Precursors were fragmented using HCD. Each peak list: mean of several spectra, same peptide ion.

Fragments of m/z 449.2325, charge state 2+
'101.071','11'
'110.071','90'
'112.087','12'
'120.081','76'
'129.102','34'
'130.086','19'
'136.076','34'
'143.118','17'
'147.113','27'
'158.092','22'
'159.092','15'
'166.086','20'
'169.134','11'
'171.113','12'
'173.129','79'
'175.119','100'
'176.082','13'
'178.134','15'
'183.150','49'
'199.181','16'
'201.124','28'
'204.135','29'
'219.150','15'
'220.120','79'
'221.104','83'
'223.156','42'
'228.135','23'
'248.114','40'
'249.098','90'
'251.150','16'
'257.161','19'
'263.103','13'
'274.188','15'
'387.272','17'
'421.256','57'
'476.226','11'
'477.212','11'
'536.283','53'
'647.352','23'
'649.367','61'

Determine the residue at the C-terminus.
R, that is, arginine.

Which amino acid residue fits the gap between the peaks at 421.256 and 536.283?
Difference 115.027, in line with aspartate (D) (residue mass 115.027).

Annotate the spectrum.
110.071,Imm-H
112.087,Imm-R-NH3
120.081,Imm-F
158.092,y1-NH3
175.119,y1
221.104,a2
223.156,int(HI-CO)
249.098,b2
251.150,int(HI)
257.161,y2-NH3
263.103,int(DF)
274.188,y2
421.256,y3
477.212,b4
536.283,y4
649.367,y5

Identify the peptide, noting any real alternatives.
  Q[Gln->pyro-Glu]HIDFVR (prob. 0.99)

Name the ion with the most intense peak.
m/z 175.119 is labelled y1, which refers to the last residue (R), charge 1+.

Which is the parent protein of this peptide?
Large ribosomal subunit protein bL25 (rplY, P68919), residues 87 to 93.